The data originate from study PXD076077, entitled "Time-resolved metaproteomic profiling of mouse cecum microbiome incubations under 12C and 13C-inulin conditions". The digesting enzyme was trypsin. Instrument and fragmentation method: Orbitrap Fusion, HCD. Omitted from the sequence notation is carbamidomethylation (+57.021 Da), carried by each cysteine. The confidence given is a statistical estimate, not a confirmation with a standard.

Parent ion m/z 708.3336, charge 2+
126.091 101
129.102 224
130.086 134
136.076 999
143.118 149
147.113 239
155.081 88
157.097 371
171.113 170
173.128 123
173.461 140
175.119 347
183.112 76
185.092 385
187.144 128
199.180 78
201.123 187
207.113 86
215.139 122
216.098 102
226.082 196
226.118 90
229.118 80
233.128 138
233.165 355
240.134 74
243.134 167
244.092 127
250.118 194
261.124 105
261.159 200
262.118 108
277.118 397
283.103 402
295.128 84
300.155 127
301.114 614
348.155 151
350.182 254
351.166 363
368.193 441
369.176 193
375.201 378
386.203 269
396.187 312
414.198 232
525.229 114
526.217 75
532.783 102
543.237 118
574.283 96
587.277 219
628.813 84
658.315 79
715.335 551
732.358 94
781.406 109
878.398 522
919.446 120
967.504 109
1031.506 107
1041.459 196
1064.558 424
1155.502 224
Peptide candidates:
1. LFNYYGAPDAER (0.99)
Formula: C65H90N16O20
Theoretical neutral mass: 1414.6517 Da
Precursor mass error: +0.6 ppm
Intensity explained: 30%
Bond coverage: 8 of 11
Measured neutral mass: 1414.653 Da
Explained peaks: 136.08 -> immonium Y | 715.34 -> y7 | 878.40 -> y8 | 375.20 -> b3 | 233.17 -> a2 | 175.12 -> y1 | 1155.50 -> y10 | 587.28 -> y5 | 261.16 -> b2 | 1041.46 -> b9 | 226.12 -> internal GAP | 658.32 -> y6